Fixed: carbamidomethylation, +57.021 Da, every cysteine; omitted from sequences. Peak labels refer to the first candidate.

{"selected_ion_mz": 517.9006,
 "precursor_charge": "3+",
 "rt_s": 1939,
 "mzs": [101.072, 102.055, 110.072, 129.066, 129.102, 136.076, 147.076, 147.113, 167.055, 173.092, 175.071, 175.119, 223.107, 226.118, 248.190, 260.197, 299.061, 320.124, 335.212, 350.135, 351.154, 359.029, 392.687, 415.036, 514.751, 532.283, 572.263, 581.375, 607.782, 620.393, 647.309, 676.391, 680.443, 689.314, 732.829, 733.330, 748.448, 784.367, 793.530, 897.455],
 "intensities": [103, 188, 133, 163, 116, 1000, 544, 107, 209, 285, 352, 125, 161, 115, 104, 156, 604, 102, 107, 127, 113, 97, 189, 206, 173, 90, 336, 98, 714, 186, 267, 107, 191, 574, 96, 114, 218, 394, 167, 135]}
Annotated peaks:
m/z 110.072: Imm-H
m/z 136.076: Imm-Y
m/z 147.076: a2+
m/z 175.071: b2+
m/z 320.124: b3-H2O+
m/z 350.135: int YAD
m/z 392.687: y6++
m/z 514.751: y8++
m/z 532.283: y4+
m/z 572.263: y9++
m/z 607.782: y10++
m/z 647.309: y5+
m/z 689.314: y11++
m/z 732.829: y12++
m/z 733.330: y12++ iso1
m/z 784.367: y6+
m/z 897.455: y7+
Interpretation: SSYADMLHDKDRN
Chance of being right: 99%
Formula: C63H98N20O24S | Calculated monoisotopic mass: 1550.6784 Da | Error: +1.0 ppm | Explained intensity: 58% | From protein: Protein arginine N-methyltransferase 7 (PRMT7, Q9NVM4)

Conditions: Sample organism: Homo sapiens. Sample details: strain: Jurkat; extract: K-GG peptide immunoprecipitation; method: SILAC triple labelling (light/medium/heavy), basic reversed-phase fractionation; fraction: basic reversed-phase fraction 7. Note that fragmentation was by HCD.